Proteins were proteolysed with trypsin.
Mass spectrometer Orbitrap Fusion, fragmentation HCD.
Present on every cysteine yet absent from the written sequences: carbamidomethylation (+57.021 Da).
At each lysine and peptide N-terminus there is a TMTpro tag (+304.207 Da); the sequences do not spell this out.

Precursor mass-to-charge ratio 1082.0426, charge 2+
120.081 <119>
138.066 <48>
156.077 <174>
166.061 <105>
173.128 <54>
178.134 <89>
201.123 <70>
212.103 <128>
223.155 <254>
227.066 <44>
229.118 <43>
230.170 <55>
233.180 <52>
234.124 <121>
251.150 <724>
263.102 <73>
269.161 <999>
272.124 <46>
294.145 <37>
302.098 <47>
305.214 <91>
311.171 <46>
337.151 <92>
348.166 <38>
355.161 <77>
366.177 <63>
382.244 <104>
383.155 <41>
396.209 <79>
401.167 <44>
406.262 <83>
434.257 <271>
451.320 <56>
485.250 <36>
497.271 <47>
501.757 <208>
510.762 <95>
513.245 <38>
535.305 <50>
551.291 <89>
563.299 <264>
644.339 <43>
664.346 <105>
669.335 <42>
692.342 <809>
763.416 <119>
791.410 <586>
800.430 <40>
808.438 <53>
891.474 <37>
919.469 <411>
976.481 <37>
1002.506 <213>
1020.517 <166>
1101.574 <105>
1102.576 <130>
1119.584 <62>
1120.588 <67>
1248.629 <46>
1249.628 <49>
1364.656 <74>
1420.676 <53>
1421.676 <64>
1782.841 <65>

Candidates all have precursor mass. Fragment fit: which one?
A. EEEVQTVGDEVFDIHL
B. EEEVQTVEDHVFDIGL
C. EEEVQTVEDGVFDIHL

Selected: C, EEEVQTVEDGVFDIHL.

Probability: 99%
Marked peaks: 269.161 y2, 382.244 y3, 497.271 y4, 644.339 y5, 800.430 y7, 434.257 b1, 563.299 b2, 692.342 b3, 791.410 b4, 919.469 b5, 1020.517 b6, 1119.584 b7, 1248.629 b8, 1420.676 b10, 251.150 y2-H2O, 1002.506 b6-H2O, 1101.574 b7-H2O, 406.262 a1, 535.305 a2, 664.346 a3, 763.416 a4, 891.474 a5, 173.128 internal TV-CO, 201.123 internal TV, 229.118 internal EV, 263.102 internal FD, 272.124 internal DGV, 302.098 internal EDG, 366.177 internal DIH, 401.167 internal VEDG, 513.245 internal FDIH, 120.081 imm F, 305.214 cleaved tag, 1102.576 b7-H2O isotope, 1120.588 b7 isotope, 1249.628 b8 isotope, 1421.676 b10 isotope